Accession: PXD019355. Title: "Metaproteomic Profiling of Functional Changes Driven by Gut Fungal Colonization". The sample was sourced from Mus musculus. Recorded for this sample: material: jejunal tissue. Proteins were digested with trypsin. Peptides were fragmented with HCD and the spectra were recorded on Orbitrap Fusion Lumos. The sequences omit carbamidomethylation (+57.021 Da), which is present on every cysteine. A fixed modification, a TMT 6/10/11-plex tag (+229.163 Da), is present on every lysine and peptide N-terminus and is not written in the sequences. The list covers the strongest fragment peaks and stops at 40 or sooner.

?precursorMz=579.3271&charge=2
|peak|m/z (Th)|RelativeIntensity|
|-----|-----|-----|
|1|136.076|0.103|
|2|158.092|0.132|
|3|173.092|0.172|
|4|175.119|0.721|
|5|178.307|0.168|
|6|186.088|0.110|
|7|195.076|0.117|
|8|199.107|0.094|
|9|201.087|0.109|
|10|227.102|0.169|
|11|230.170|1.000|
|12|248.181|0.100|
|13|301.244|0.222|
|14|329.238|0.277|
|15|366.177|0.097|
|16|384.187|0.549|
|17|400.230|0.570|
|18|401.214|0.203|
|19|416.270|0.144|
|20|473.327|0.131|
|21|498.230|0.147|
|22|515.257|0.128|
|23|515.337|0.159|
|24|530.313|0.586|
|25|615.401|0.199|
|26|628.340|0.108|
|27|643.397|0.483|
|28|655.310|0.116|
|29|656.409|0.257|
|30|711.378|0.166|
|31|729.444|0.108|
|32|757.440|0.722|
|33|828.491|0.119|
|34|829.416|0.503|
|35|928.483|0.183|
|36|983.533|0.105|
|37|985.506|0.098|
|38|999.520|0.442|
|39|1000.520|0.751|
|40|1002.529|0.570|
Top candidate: VSNLNPER
P(correct): 99%
Molecular formula: C46[13C]4H85N14[15N]O16; Precursor mass error: -0.6 ppm; Organism: Mus musculus; Stretches of unproven order: P6-E7
Peaks accounted for: {"158.092": "y1-NH3", "175.119": "y1", "199.107": "int(PE-CO)", "227.102": "int(PE)", "230.170": "intact tag", "301.244": "a1", "329.238": "b1", "384.187": "y3-NH3", "401.214": "y3", "416.270": "b2", "498.230": "y4-NH3", "515.257": "y4", "530.313": "b3", "615.401": "a4", "628.340": "y5", "643.397": "b4", "729.444": "a5", "757.440": "b5", "829.416": "y7", "983.533": "b7"}